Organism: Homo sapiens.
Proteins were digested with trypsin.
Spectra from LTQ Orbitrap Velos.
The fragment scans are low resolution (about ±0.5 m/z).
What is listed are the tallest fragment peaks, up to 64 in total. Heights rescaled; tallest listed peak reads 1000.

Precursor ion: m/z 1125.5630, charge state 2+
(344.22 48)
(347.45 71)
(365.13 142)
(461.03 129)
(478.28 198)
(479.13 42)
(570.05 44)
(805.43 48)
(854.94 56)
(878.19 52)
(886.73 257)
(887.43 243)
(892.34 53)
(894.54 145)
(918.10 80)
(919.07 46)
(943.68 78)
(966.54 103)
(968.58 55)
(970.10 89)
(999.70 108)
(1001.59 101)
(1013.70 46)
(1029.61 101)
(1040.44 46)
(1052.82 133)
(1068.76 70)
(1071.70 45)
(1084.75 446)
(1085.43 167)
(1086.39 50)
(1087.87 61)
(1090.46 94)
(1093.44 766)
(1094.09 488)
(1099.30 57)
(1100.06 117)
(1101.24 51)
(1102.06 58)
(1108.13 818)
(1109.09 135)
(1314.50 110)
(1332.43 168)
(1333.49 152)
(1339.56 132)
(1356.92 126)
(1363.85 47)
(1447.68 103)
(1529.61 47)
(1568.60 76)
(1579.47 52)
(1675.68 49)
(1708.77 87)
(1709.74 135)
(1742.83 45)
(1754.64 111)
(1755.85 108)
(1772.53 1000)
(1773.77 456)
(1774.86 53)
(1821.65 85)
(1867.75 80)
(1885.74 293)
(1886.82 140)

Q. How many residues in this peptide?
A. It has 20 residues.

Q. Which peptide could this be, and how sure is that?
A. NHILPPMDHSTISLQM(+15.99)GTNK (near certain)

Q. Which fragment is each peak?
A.
1772.53	y16
1108.13	y10
1885.74	y17
886.73	y16²⁺
478.28	b4
1332.43	y12
1333.49	y12 13C
894.54	y8
365.13	b3
1886.82	y17 13C
1109.09	y10 13C
1339.56	b12-NH3
461.03	b4-NH3
1754.64	y16-H2O
1314.50	y12-H2O
1447.68	y13
1090.46	y10-H2O
918.10	b8
1867.75	y17-H2O
943.68	y17²⁺
1068.76	y19²⁺
1675.68	y15
344.22	y3-H2O
919.07	b8 13C
479.13	b4 13C

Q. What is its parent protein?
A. Calponin-2 (CNN2, Q99439), residues 195 to 214.

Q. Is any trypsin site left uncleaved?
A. No.

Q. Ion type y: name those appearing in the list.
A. y8, y10, y12, y13, y15, y16, y17 and y19.